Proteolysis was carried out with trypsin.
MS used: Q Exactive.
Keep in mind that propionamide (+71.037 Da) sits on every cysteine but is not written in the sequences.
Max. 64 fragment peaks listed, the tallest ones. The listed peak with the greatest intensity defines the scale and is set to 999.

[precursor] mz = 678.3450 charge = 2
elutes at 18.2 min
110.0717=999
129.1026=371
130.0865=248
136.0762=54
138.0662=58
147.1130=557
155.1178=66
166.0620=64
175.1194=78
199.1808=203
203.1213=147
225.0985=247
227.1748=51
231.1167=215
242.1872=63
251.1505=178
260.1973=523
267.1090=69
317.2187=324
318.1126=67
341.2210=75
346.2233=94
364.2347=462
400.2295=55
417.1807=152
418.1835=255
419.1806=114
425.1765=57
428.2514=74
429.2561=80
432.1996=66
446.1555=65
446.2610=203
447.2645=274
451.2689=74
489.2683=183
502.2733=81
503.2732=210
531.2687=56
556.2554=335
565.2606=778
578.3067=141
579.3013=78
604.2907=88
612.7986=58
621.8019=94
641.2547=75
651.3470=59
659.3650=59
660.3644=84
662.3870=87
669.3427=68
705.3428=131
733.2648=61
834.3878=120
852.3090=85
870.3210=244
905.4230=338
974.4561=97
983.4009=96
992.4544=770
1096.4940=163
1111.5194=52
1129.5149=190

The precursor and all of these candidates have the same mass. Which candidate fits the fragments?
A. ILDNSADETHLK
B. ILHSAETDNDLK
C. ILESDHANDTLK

ILHSAETDNDLK, listed as B. The matched b and y ions number 7 for A, 16 for B and 7 for C.

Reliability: firm, 99%
What each peak is: 110.0717 (immonium H) | 129.1026 (y1-H2O) | 130.0865 (y1-NH3) | 147.1130 (y1) | 199.1808 (a2) | 225.0985 (int. HS) | 227.1748 (b2) | 242.1872 (y2-H2O) | 251.1505 (int. LH) | 260.1973 (y2) | 346.2233 (b3-H2O) | 364.2347 (b3) | 425.1765 (int. HSAE) | 446.1555 (int. TDND) | 451.2689 (b4) | 489.2683 (y4) | 556.2554 (y10-H2O++) | 565.2606 (y10++) | 604.2907 (y5) | 612.7986 (y11-H2O++) | 621.8019 (y11++) | 651.3470 (b6) | 669.3427 (precursor-H2O++) | 705.3428 (y6) | 834.3878 (y7) | 905.4230 (y8) | 992.4544 (y9) | 1096.4940 (b10) | 1129.5149 (y10)